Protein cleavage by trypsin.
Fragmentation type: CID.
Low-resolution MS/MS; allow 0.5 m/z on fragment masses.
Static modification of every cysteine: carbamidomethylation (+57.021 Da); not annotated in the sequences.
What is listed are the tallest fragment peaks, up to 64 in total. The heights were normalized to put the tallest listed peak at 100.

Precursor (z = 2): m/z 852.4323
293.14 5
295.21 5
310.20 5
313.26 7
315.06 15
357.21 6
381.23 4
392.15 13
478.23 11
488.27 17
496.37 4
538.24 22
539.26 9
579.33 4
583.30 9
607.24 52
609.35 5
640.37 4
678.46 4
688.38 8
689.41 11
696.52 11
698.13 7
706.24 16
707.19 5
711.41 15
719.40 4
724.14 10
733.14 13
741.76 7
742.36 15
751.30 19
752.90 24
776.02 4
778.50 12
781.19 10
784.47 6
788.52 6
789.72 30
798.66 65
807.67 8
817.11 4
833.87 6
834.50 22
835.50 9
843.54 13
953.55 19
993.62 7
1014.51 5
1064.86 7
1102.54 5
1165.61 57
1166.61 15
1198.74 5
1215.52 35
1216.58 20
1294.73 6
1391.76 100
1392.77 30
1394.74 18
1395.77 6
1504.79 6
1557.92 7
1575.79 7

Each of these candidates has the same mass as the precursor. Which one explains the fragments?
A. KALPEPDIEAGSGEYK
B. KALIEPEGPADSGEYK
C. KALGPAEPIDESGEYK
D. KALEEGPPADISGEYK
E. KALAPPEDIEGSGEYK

A, sequence KALPEPDIEAGSGEYK. Counting the matched b and y ions gives 22 for A, 14 for B, 15 for C, 14 for D and 16 for E.

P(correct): 0.99
Fragment matches:
y2-NH3: 293.14
b3-H2O: 295.21
y2: 310.20
b3: 313.26
y4-H2O: 478.23
y4: 496.37
y5: 583.30
y6: 640.37
y13++: 696.52
y7: 711.41
y14++: 752.90
y15++: 788.52
p-H2O++: 843.54
y9: 953.55
b9: 993.62
y11: 1165.61
y11 isotope: 1166.61
y12: 1294.73
y13: 1391.76
y13 isotope: 1392.77
b14: 1394.74
b14 isotope: 1395.77
y14: 1504.79
y15: 1575.79